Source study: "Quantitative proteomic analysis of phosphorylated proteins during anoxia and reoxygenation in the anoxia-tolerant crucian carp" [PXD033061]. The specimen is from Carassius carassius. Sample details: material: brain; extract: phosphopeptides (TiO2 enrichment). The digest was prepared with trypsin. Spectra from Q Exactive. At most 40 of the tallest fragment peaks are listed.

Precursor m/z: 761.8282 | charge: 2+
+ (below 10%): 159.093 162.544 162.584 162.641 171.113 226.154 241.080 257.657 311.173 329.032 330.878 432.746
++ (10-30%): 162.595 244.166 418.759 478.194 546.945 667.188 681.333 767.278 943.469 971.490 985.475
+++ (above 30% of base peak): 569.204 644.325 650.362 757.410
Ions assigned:
226.154  y2-H2O
244.166  y2
569.204  b5-H3PO4
644.325  y6
667.188  b5
757.410  y7
Possible peptides:
- [Gln->pyro-Glu]-QLS[Phospho]C[Carbamidomethyl]DVLPSDTPK - highly likely
PTMs: cyclisation to pyroglutamate on the N-terminus, phosphorylation on S3 and carbamidomethylation on C4
Molecular formula: C61H100N15O26PS
Calculated monoisotopic mass: 1521.6422 Da
Mass error: -0.2 ppm
Share of listed intensity explained: 51%
Bond coverage: 4 of 12
Order taken from the database: Q1-D5, P8-T11, P12-K13